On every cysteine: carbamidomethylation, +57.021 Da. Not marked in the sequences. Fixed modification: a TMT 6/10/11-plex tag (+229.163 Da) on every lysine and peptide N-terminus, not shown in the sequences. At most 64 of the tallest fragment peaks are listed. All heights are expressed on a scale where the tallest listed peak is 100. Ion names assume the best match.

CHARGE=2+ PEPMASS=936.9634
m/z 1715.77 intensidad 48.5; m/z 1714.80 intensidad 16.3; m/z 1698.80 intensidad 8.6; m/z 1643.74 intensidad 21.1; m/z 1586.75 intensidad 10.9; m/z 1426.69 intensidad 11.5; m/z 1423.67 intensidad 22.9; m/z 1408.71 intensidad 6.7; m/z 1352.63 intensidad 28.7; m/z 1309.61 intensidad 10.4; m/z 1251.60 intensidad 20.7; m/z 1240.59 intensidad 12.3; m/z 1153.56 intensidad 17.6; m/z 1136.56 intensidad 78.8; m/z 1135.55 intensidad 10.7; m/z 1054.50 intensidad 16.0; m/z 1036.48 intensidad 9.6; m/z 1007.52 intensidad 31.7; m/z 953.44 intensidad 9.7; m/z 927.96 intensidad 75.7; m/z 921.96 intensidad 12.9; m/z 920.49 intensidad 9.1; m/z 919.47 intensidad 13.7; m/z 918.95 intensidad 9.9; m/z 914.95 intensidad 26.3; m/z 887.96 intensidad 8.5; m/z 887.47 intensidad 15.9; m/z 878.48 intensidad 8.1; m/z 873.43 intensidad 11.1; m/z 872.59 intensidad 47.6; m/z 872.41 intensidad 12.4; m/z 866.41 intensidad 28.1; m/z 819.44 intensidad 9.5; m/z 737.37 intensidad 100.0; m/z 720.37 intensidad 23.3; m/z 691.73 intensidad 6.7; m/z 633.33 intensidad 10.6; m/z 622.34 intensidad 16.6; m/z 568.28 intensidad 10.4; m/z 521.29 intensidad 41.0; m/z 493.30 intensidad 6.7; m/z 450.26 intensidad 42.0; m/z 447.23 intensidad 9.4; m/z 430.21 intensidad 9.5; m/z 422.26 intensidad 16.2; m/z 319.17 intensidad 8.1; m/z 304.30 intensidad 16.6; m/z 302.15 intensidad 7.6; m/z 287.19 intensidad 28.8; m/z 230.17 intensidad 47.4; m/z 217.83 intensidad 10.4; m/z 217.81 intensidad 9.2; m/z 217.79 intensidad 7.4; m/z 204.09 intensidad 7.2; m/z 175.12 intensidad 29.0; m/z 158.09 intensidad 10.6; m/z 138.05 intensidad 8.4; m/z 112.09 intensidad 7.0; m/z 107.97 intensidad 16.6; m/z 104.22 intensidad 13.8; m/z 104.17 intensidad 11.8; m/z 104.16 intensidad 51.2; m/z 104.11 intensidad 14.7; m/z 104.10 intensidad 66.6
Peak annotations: 175.12 = y1, 319.17 = y3, 447.23 = y4, 633.33 = y6, 720.37 = y7, 819.44 = y8, 920.49 = y9, 1007.52 = y10, 1136.56 = y11, 1251.60 = y12, 1352.63 = y13, 1423.67 = y14, 1586.75 = y15, 287.19 = b1, 450.26 = b2, 521.29 = b3, 622.34 = b4, 737.37 = b5, 866.41 = b6, 953.44 = b7, 1054.50 = b8, 1153.56 = b9, 1240.59 = b10, 1426.69 = b12, 1698.80 = b15, 158.09 = y1-17, 302.15 = y3-17, 430.21 = y4-17, 1036.48 = b8-18, 1135.55 = b9-18, 1309.61 = b11-18, 422.26 = a2, 493.30 = a3, 927.96 = p-18^2, 112.09 = imm R-17, 230.17 = intact tag
Match: GYATDESTVSSVQGSR 99%
Formula: C74[13C]4H126N21[15N]O31 | Theoretical neutral mass: 1871.9064 Da | Mass error: +3.1 ppm | Matched intensity: 62% | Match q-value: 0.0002 | From protein: RNA-binding protein FXR1 (Fxr1, Q5XI81) | Protein positions: 395-410 | Taxon: Rattus norvegicus | Observed mass: 1871.912 Da | Stretches of unproven order: S11-V12, G14-S15

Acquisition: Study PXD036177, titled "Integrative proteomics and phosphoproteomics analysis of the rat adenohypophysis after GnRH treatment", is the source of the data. The sample analysed here came from Rattus norvegicus. Sample conditions: material: adenohypophysis; multiplexed conditions: negative control and GnRH (gonadorelin) treated. The enzyme used for digestion was trypsin. Instrument = Q Exactive HF; fragmentation = HCD.